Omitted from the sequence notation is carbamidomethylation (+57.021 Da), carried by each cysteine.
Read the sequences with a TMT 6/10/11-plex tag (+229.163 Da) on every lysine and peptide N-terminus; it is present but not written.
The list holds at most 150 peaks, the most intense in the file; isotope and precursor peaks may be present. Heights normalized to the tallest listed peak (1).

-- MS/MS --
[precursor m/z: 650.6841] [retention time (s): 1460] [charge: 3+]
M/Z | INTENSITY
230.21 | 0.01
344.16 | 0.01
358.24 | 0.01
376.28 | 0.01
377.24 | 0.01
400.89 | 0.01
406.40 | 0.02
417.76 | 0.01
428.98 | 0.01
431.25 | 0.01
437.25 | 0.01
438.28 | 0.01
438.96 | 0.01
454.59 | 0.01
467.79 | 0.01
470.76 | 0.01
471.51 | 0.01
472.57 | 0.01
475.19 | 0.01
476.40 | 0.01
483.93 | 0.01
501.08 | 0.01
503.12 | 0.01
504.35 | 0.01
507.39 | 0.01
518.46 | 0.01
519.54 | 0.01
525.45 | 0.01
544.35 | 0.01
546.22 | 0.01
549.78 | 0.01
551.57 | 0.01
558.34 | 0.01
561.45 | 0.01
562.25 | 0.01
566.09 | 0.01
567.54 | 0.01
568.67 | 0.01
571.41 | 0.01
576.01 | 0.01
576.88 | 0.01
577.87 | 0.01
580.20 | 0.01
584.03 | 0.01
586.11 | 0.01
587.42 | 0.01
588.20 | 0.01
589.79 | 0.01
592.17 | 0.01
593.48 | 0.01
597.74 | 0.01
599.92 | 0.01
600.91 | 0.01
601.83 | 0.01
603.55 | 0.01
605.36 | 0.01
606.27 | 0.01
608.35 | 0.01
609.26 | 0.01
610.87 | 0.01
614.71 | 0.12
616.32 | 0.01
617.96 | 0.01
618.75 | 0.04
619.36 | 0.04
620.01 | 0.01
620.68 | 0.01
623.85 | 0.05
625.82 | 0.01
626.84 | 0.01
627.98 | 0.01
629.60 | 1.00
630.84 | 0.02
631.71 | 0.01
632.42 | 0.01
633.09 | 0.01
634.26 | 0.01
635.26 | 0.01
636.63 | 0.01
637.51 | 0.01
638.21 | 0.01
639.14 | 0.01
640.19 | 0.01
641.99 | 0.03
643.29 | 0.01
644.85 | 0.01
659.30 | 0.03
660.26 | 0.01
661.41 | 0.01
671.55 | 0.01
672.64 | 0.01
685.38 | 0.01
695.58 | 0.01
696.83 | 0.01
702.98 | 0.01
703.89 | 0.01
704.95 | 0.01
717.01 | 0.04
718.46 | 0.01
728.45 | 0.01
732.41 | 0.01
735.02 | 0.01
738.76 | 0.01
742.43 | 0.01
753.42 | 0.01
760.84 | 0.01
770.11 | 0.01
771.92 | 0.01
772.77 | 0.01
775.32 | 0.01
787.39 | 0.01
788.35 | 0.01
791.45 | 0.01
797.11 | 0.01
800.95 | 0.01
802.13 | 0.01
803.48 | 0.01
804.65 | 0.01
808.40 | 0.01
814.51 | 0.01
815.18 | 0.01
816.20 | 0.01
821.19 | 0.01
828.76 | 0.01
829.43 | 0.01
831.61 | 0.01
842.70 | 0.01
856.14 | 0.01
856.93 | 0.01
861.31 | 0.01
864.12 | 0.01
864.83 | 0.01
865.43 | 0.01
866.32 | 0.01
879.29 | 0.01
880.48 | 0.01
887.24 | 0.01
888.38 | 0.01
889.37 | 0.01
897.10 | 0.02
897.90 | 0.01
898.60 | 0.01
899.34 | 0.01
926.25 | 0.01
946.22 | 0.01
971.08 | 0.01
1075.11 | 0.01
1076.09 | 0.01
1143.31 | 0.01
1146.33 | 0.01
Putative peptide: NSIDASEEKPVM(+15.99)R
Probability correct: 90%
Close rivals: none
Elemental formula: C76[13C]8H142N20[15N]2O28S
Calculated mass: 1949.0294 Da
Precursor mass error: +0.6 ppm
Intensity explained: 4%
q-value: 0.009
Source protein: Lymphoid-specific helicase (HELLS, Q9NRZ9)
Position in protein: 114-126
Protein's organism: Homo sapiens
Neutral mass: 1949.030 Da
Order taken from the database: N1-D4, A5-K9, P10-R13
Annotation:
659.30: b4
717.01: b9^2+
660.26: b4 isotope

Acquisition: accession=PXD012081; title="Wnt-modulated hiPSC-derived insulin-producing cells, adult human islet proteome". The sample was sourced from Homo sapiens. Conditions of this sample: run type: fraction series; material: hiPSC-derived pancreatic endocrine cells and adult pancreatic islets (mixed in TMT pool); extract: basic pH reversed-phase peptide fraction. Digestion protease: trypsin. Acquisition details: instrument Orbitrap Fusion, fragmentation CID. Fragment masses are of low resolution, good to about 0.5 m/z.